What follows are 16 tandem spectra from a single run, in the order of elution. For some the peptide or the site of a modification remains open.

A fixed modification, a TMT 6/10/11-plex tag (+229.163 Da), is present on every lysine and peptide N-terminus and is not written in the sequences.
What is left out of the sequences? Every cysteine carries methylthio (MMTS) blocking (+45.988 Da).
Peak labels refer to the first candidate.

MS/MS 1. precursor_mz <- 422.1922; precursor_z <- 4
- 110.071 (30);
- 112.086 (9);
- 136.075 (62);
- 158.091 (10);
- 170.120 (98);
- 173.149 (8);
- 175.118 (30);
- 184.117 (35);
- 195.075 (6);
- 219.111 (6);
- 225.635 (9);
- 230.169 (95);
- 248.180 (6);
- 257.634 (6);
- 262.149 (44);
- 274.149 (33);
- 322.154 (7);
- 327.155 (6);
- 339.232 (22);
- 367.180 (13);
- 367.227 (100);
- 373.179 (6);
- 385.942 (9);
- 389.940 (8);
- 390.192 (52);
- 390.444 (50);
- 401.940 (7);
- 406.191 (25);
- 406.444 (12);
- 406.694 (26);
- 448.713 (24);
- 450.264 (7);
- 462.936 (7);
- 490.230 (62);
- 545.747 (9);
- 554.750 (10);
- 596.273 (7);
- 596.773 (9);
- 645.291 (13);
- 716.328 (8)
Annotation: 175.118: y(1) +R, 262.149: y(2) +S, 274.149: y(4)(2+) +RE, 367.180: y(6)(2+) +AD, 448.713: y(7)(2+) +Y, 367.227: b(1) +H, 184.117: b(1)(2+), 257.634: b(2)(2+) +M[Oxidation], 322.154: b(3)(2+) +E, 158.091: y(1)-NH3, 373.179: y(3)-H2O, 645.291: y(5)-NH3, 716.328: y(6)-NH3, 450.264: b(2)-CH4SO, 339.232: a(1), 406.191: precursor-CH4SO(4+), 110.071: imm(H), 112.086: imm(R-NH3), 136.075: imm(Y), 230.169: cleaved tag, 406.444: precursor-CH4SO(4+) iso1
Possible identities: {"HM[Oxidation]EM[Oxidation]YADRESR": "high, 99%"}
PTMs: oxidation on M2 and oxidation on M4 | Precursor mass error: -6.1 ppm | Explained intensity: 60% | Order not fixed by the main ion series: A6-D7, R8-E9

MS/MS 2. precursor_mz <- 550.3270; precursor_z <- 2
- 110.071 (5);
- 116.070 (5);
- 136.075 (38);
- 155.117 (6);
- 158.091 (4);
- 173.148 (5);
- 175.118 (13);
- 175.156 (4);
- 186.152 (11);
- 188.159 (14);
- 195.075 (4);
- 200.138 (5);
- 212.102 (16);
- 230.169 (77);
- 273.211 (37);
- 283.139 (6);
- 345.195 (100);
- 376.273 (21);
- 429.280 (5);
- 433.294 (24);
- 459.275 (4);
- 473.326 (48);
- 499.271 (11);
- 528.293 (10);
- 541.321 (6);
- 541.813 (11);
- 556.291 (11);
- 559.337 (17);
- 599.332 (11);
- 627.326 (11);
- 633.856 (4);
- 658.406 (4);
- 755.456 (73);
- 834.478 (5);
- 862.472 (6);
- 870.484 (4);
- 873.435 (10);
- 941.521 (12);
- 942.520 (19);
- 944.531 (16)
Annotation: 376.273: y(1) +K, 473.326: y(2) +P, 755.456: y(6), 345.195: b(1) +D, 499.271: b(3) +GP, 627.326: b(5) +AG, 599.332: a(5), 541.321: precursor-H2O(2+), 541.813: precursor-NH3(2+), 283.139: internal GPAG, 230.169: cleaved tag
Possible identities: {"DGPAGPK": "medium, 75%"}

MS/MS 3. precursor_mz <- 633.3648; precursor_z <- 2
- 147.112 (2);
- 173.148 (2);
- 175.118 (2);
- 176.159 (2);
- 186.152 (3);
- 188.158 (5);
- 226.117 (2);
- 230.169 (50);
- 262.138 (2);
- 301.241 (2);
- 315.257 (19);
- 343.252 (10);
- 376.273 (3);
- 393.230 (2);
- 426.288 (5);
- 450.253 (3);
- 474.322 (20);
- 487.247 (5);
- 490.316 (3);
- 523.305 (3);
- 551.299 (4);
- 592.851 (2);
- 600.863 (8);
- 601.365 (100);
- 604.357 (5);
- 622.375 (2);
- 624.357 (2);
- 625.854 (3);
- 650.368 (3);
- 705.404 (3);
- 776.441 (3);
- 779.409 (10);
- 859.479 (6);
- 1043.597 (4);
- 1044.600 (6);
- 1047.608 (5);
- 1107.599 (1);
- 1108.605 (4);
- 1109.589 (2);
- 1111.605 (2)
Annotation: 376.273: y(1) +K, 490.316: y(2) +N, 604.357: y(3) +N, 705.404: y(4) +T, 776.441: y(5) +A, 343.252: b(1) +I, 859.479: y(6)-CH4SO, 426.288: b(2)-CH4SO, 315.257: a(1), 601.365: precursor-CH4SO(2+), 624.357: precursor-H2O(2+), 230.169: cleaved tag
Possible identities: {"IM[Oxidation]ATNNK": "high, 99%"}
PTMs: oxidation on M2 | Precursor mass error: -5.1 ppm | Explained intensity: 65% | Order not fixed by the main ion series: none

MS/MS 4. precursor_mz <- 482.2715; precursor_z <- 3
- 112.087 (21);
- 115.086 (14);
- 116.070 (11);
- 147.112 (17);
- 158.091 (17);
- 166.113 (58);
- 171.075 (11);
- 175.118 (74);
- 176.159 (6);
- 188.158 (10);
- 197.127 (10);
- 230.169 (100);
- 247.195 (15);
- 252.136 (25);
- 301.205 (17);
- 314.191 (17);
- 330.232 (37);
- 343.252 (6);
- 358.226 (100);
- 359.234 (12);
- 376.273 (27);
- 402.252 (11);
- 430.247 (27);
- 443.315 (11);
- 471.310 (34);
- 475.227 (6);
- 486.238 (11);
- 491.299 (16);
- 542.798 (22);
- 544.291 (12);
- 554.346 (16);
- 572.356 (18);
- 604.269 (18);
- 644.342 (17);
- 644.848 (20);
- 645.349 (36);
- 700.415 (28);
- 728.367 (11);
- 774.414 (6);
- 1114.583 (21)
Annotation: 175.118: y(1) +R, 166.113: y(2)(2+) +R, 252.136: y(4)(2+) +GD, 544.291: y(9)(2+), 358.226: b(1) +Q, 471.310: b(2) +I, 572.356: b(3) +T, 700.415: b(4) +Q, 1114.583: b(8), 158.091: y(1)-NH3, 314.191: y(2)-NH3, 486.238: y(4)-NH3, 728.367: y(6)-NH3, 554.346: b(3)-H2O, 330.232: a(1), 443.315: a(2), 112.087: imm(R-NH3), 230.169: cleaved tag
Possible identities: {"QITQLEGDRR": "high, 99%"}
PTMs: only the fixed ones | Precursor mass error: -4.8 ppm | Explained intensity: 65% | Order not fixed by the main ion series: L5-E6, G7-D8

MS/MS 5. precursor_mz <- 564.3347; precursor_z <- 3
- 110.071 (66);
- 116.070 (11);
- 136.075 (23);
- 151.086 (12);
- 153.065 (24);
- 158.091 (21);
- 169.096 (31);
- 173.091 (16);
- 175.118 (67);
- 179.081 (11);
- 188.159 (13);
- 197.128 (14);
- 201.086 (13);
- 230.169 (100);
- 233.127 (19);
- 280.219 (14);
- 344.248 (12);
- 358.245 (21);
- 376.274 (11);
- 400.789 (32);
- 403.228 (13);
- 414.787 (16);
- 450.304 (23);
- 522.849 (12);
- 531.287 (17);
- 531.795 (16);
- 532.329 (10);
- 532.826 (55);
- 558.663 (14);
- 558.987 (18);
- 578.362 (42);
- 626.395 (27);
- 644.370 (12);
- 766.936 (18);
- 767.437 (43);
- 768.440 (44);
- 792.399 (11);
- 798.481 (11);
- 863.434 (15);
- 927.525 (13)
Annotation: 175.118: y(1) +R, 792.399: y(7), 863.434: y(8) +A, 358.245: b(2)(2+) +KQ, 414.787: b(3)(2+) +L, 450.304: b(4)(2+) +A, 578.362: b(7)(2+) +AGQ, 158.091: y(1)-NH3, 558.663: precursor-NH3(3+), 136.075: imm(Y), 230.169: cleaved tag
Possible identities: {"KQLAAGQPYTR": "high, 99%"}
PTMs: only the fixed ones | Precursor mass error: -6.4 ppm | Explained intensity: 37% | Order not fixed by the main ion series: K1-Q2, A5-Q7, P8-T10

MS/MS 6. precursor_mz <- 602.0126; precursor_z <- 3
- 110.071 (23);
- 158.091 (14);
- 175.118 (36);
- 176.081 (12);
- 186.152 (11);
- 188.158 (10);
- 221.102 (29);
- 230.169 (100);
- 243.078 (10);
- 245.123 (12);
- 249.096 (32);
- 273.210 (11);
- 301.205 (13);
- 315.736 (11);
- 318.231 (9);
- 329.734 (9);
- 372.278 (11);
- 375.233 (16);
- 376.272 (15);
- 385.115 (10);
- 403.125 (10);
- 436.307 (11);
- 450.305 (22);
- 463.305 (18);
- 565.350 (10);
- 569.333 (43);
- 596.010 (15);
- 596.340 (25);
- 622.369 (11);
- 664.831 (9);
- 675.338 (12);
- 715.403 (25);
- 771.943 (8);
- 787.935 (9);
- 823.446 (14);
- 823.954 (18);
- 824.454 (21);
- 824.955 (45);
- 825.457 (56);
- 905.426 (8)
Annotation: 175.118: y(1) +R, 375.233: y(3) +LS, 675.338: y(6) +NGE, 905.426: y(8) +TE, 301.205: b(1) +A, 329.734: b(2)(2+) +K, 450.305: b(4)(2+) +LQ, 565.350: b(6)(2+) +TE, 622.369: b(7)(2+) +N, 715.403: b(9)(2+) +GE, 771.943: b(10)(2+) +L, 158.091: y(1)-NH3, 245.123: y(2)-NH3, 273.210: a(1), 596.010: precursor-H2O(3+), 596.340: precursor-NH3(3+), 230.169: cleaved tag
Possible identities: {"AKLQTENGELSR": "high, 99%"}
PTMs: only the fixed ones | Precursor mass error: -5.3 ppm | Explained intensity: 44% | Order not fixed by the main ion series: L3-Q4, T5-E6, G8-E9

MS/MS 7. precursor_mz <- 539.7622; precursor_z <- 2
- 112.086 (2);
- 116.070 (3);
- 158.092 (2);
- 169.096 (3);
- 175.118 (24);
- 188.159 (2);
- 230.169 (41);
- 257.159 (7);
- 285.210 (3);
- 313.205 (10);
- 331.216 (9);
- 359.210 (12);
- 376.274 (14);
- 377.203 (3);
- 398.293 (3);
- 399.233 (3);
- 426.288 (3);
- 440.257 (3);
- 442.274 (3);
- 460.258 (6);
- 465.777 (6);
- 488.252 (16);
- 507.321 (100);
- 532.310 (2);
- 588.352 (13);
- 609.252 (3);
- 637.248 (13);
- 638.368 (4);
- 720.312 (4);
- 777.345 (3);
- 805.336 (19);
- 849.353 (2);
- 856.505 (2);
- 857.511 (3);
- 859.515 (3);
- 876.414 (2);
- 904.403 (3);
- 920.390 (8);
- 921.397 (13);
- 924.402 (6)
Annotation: 175.118: y(1) +R, 442.274: y(4) +PAV, 720.312: y(6) +EC, 359.210: b(1) +E, 488.252: b(2) +E, 637.248: b(3) +C, 805.336: b(5) +PA, 904.403: b(6) +V, 158.092: y(1)-NH3, 257.159: y(2)-NH3, 331.216: a(1), 460.258: a(2), 609.252: a(3), 777.345: a(5), 876.414: a(6), 112.086: imm(R-NH3), 230.169: cleaved tag
Possible identities: {"EECPAVR": "high, 98%"}
PTMs: only the fixed ones | Precursor mass error: -4.8 ppm | Explained intensity: 44% | Order not fixed by the main ion series: P4-A5

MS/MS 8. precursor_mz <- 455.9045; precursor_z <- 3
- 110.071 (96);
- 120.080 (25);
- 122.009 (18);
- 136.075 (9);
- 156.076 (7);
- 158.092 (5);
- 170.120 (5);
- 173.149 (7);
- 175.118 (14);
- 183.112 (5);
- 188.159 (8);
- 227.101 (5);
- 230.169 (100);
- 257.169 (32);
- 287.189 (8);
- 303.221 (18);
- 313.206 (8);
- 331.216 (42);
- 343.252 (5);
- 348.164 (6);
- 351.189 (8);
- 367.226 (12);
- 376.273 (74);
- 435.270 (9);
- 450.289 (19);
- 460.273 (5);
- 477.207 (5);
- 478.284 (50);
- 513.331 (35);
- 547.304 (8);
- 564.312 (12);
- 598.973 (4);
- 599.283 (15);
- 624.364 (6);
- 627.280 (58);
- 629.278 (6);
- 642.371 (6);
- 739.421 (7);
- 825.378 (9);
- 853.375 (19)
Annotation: 376.273: y(1) +K, 513.331: y(2) +H, 257.169: y(2)(2+), 642.371: y(3) +E, 739.421: y(4) +P, 331.216: b(1) +T, 478.284: b(2) +F, 627.280: b(3) +C, 853.375: b(5) +PE, 624.364: y(3)-H2O, 460.273: b(2)-H2O, 303.221: a(1), 450.289: a(2), 599.283: a(3), 825.378: a(5), 227.101: internal PE, 110.071: imm(H), 120.080: imm(F), 230.169: cleaved tag
Possible identities: {"TFCPEHK": "high, 99%"}
PTMs: only the fixed ones | Precursor mass error: -5.1 ppm | Explained intensity: 79% | Order not fixed by the main ion series: none

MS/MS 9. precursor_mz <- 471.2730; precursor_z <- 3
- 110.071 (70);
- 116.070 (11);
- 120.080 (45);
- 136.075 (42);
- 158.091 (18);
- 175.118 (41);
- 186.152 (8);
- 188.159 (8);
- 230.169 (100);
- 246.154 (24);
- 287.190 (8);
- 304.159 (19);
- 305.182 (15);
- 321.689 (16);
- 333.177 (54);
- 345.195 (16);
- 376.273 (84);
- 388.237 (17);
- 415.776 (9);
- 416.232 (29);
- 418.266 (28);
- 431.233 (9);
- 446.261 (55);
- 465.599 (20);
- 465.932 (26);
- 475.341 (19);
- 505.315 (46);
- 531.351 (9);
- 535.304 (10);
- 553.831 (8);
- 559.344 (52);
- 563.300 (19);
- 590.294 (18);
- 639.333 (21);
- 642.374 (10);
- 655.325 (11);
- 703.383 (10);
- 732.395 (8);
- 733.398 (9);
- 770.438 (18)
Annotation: 376.273: y(1) +K, 475.341: y(2) +V, 590.294: b(4), 703.383: b(5) +L, 465.599: precursor-NH3(3+), 136.075: imm(Y), 230.169: cleaved tag, 465.932: precursor-NH3(3+) iso1
Possible identities: {"SEGSLAYVK": "low, 60%"}

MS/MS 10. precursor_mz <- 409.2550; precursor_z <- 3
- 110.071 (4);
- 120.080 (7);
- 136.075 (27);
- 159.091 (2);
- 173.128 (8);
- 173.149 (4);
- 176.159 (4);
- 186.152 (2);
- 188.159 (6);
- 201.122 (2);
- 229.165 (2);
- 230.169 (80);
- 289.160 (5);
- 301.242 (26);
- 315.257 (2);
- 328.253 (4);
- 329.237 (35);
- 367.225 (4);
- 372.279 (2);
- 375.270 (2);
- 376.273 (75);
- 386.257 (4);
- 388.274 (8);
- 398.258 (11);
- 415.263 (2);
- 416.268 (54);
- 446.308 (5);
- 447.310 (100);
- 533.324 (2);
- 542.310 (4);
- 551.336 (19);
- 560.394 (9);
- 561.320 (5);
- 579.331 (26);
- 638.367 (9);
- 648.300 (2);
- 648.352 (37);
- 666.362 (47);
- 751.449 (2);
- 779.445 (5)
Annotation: 376.273: y(1) +K, 447.310: y(2) +A, 560.394: y(3) +L, 329.237: b(1) +V, 416.268: b(2) +S, 579.331: b(3) +Y, 666.362: b(4) +S, 779.445: b(5) +L, 398.258: b(2)-H2O, 561.320: b(3)-H2O, 648.352: b(4)-H2O, 301.242: a(1), 388.274: a(2), 551.336: a(3), 638.367: a(4), 751.449: a(5), 173.128: internal SL-CO, 201.122: internal SL, 136.075: imm(Y), 230.169: cleaved tag
Possible identities: {"VSYSLAK": "high, 99%"}
PTMs: only the fixed ones | Precursor mass error: -4.2 ppm | Explained intensity: 90% | Order not fixed by the main ion series: none

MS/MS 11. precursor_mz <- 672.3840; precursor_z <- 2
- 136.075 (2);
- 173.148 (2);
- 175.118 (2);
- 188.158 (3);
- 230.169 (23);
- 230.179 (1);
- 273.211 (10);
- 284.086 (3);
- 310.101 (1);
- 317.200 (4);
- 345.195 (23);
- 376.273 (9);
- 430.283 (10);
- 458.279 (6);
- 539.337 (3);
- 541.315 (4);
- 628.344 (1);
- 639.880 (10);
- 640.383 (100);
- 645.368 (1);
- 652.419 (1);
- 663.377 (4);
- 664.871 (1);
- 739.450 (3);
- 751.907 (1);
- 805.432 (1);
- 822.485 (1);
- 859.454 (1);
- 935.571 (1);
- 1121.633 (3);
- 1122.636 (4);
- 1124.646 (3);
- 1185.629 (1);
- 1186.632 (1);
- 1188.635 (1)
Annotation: 376.273: y(1) +K, 539.337: y(2) +Y, 652.419: y(3) +I, 739.450: y(4) +S, 345.195: b(1) +D, 458.279: b(2) +I, 805.432: b(5) +M[Oxidation]SI, 822.485: y(5)-CH4SO, 935.571: y(6)-CH4SO, 541.315: b(3)-CH4SO, 628.344: b(4)-CH4SO, 317.200: a(1), 430.283: a(2), 640.383: precursor-CH4SO(2+), 663.377: precursor-H2O(2+), 136.075: imm(Y), 230.169: cleaved tag
Possible identities: {"DIM[Oxidation]SIYK": "high, 99%"}
PTMs: oxidation on M3 | Precursor mass error: -2.8 ppm | Explained intensity: 80% | Order not fixed by the main ion series: none

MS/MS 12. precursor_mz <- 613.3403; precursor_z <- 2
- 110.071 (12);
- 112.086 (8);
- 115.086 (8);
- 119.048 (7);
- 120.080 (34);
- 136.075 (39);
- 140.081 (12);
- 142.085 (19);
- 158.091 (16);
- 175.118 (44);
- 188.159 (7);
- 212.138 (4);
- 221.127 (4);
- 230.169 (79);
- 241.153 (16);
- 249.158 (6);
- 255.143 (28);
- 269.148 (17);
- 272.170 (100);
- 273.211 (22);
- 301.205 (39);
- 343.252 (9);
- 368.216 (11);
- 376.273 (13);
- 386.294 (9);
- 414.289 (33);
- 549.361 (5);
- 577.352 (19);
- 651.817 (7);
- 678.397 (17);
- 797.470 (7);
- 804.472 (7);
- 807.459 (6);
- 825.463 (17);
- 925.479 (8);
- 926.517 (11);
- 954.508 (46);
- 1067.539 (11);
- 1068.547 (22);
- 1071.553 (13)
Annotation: 175.118: y(1) +R, 272.170: y(2) +P, 925.479: y(7), 301.205: b(1) +A, 414.289: b(2) +L, 577.352: b(3) +Y, 678.397: b(4) +T, 825.463: b(5) +F, 954.508: b(6) +E, 158.091: y(1)-NH3, 255.143: y(2)-NH3, 807.459: b(5)-H2O, 273.211: a(1), 386.294: a(2), 549.361: a(3), 797.470: a(5), 926.517: a(6), 112.086: imm(R-NH3), 120.080: imm(F), 136.075: imm(Y), 230.169: cleaved tag
Possible identities: {"ALYTFEPR": "high, 99%"}
PTMs: only the fixed ones | Precursor mass error: -3.7 ppm | Explained intensity: 74% | Order not fixed by the main ion series: none

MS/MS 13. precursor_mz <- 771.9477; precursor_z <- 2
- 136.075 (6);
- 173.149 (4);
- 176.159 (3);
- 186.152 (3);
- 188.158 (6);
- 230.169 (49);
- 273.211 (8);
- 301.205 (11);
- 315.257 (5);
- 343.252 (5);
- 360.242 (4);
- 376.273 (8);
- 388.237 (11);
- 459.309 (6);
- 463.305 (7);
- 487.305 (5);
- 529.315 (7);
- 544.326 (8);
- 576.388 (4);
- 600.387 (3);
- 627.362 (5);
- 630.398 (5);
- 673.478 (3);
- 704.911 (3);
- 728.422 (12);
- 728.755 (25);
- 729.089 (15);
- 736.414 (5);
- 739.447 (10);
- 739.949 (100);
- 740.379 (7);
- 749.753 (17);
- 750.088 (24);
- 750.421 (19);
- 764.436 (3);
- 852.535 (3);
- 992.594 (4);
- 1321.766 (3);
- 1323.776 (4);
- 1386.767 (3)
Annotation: 376.273: y(1) +K, 463.305: y(2) +S, 576.388: y(3) +I, 852.535: y(5) +YL, 301.205: b(1) +A, 388.237: b(2) +S, 487.305: b(3) +V, 544.326: b(4) +G, 992.594: y(7)-CH4SO, 627.362: b(5)-CH4SO, 273.211: a(1), 360.242: a(2), 459.309: a(3), 739.949: precursor-CH4SO(2+), 136.075: imm(Y), 230.169: cleaved tag
Possible identities: {"ASVGM[Oxidation]YLISK": "high, 99%"}
PTMs: oxidation on M5 | Precursor mass error: -5.5 ppm | Explained intensity: 56% | Order not fixed by the main ion series: Y6-L7

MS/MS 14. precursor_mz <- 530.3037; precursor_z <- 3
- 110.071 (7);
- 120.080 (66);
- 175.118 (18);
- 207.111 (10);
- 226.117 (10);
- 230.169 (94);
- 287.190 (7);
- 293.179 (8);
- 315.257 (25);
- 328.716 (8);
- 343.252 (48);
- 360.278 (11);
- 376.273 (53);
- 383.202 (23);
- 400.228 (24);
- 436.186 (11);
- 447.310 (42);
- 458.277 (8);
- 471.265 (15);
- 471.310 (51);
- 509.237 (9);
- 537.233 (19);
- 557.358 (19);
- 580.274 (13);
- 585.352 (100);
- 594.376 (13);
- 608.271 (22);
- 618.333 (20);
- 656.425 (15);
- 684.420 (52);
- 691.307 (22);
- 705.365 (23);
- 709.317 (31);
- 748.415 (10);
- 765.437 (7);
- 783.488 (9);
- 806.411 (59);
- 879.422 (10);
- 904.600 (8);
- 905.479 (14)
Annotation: 175.118: y(1) +R, 400.228: y(3) +PQ, 471.265: y(4) +A, 618.333: y(5) +F, 705.365: y(6) +S, 806.411: y(7) +T, 905.479: y(8) +V, 343.252: b(1) +I, 471.310: b(2) +Q, 585.352: b(3) +N, 684.420: b(4) +V, 783.488: b(5) +V, 383.202: y(3)-NH3, 315.257: a(1), 557.358: a(3), 656.425: a(4), 226.117: internal PQ, 120.080: imm(F), 230.169: cleaved tag
Possible identities: {"IQNVVTSFAPQR": "high, 99%"}
PTMs: only the fixed ones | Precursor mass error: -2.7 ppm | Explained intensity: 67% | Order not fixed by the main ion series: P10-Q11
Apparently also in the isolation window: GCTATLGNFAK, 3+, precursor 529.62. Ions: 376.273: y(1), 436.186: b(2), 447.310: y(2), 537.233: b(3), 594.376: y(3), 608.271: b(4), 709.317: b(5), 765.437: y(5), 879.422: b(7)

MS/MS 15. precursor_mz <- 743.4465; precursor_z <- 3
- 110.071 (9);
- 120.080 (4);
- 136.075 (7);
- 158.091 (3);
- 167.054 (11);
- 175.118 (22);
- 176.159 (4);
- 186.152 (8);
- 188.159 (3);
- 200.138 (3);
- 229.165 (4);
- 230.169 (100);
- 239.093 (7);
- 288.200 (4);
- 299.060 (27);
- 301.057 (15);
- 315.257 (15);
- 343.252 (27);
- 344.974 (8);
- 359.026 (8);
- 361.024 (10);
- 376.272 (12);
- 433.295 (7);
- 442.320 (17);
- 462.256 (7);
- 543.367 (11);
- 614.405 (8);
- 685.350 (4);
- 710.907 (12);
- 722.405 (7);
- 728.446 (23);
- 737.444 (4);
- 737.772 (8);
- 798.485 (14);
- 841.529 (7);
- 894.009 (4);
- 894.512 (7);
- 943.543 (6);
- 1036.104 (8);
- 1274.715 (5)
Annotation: 175.118: y(1) +R, 1274.715: y(9), 894.009: y(14)(2+), 943.543: y(15)(2+) +V, 343.252: b(1) +L, 442.320: b(2) +V, 543.367: b(3) +T, 614.405: b(4) +A, 728.446: b(5) +N, 841.529: b(6) +I, 158.091: y(1)-NH3, 315.257: a(1), 737.444: precursor-H2O(3+), 737.772: precursor-NH3(3+), 230.169: cleaved tag, 894.512: y(14)(2+) iso1
Possible identities: {"LVTANIITVGNKELER": "high, 99%"}
PTMs: only the fixed ones | Precursor mass error: -5.8 ppm | Explained intensity: 57% | Order not fixed by the main ion series: T8-E15

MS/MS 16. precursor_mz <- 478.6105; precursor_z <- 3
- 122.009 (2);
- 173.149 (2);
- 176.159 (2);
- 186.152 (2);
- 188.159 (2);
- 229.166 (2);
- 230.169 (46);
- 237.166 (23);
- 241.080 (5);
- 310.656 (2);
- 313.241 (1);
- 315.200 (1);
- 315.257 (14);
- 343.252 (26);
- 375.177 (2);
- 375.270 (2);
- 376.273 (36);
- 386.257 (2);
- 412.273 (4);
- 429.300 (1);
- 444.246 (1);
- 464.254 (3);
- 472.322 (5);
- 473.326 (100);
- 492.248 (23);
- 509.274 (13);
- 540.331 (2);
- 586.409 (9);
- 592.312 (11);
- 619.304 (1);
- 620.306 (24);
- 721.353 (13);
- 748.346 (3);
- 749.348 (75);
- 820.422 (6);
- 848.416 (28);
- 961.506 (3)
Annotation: 376.273: y(1) +K, 473.326: y(2) +P, 237.166: y(2)(2+), 586.409: y(3) +L, 343.252: b(1) +I, 492.248: b(2) +C, 620.306: b(3) +Q, 749.348: b(4) +E, 848.416: b(5) +V, 961.506: b(6) +L, 315.257: a(1), 464.254: a(2), 592.312: a(3), 721.353: a(4), 820.422: a(5), 230.169: cleaved tag
Possible identities: {"ICQEVLPK": "high, 99%"}
PTMs: only the fixed ones | Precursor mass error: -6.3 ppm | Explained intensity: 88% | Order not fixed by the main ion series: none

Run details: The study covers Mus musculus and Rattus norvegicus. The peptides result from digestion with trypsin. These spectra were measured on Q Exactive HF.